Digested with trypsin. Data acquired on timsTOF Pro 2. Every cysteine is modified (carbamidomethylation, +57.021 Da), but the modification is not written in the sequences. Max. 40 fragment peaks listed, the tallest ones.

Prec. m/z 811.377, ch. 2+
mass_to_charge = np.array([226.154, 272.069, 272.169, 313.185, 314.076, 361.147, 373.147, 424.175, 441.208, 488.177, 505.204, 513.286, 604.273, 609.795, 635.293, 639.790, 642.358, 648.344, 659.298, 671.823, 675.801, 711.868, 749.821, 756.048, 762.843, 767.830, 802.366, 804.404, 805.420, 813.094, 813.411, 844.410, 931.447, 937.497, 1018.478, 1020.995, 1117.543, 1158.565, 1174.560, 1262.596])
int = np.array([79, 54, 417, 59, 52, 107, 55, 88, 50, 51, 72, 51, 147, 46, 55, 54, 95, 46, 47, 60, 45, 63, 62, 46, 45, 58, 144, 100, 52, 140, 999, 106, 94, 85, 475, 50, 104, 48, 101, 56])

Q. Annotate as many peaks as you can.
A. [(272.169, "y2"), (642.358, "y6"), (844.410, "y8"), (931.447, "y9"), (1018.478, "y10"), (1117.543, "y11"), (1174.560, "y12"), (361.147, "b3"), (505.204, "b5"), (604.273, "b6"), (441.208, "b5-CH4SO"), (488.177, "b5-NH3"), (802.366, "precursor-H2O++")]

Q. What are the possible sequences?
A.
  VNM(ox)SGVSSSN(deam)GVVDPR | 0.95

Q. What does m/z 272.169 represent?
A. The signal at m/z 272.169 is annotated y2: the last 2 residues (PR), charge 1+.

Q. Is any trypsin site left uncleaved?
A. None.

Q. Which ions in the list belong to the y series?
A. y2, y6, y8, y9, y10, y11 and y12.

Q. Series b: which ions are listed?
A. b3, b5 and b6.